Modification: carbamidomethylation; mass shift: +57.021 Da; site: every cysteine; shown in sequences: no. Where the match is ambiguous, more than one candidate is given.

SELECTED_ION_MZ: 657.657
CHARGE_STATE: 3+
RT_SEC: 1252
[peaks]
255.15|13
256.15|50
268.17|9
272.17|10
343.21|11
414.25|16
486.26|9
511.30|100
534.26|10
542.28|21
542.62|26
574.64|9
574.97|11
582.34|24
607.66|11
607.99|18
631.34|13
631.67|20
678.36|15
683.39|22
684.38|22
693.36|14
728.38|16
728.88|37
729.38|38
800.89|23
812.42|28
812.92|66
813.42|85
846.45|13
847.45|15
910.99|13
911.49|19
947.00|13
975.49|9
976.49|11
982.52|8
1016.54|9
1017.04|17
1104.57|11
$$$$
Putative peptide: AGIEPGQVDYLEAHGTGTR
Posterior probability: 60%
Observed mass: 1969.949 Da
Annotation:
800.89 → y15++
Apparently also in the isolation window: RGQGPETTIVHHAAPAPVAASVGVEYTAPAAPR, charge 5, m/z 656.55; its peaks: y2 272.17, y3 343.21, y4 414.25, y5 511.30, y6 582.34, y7 683.39, y8 846.45, y9 975.49

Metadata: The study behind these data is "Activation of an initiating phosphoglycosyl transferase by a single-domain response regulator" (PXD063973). The sample analysed here came from Myxococcus xanthus DK 1622. Sample details: strain: DK1622 background; material: cells. Cleavage enzyme: trypsin. Setup: Orbitrap Exploris 480, HCD.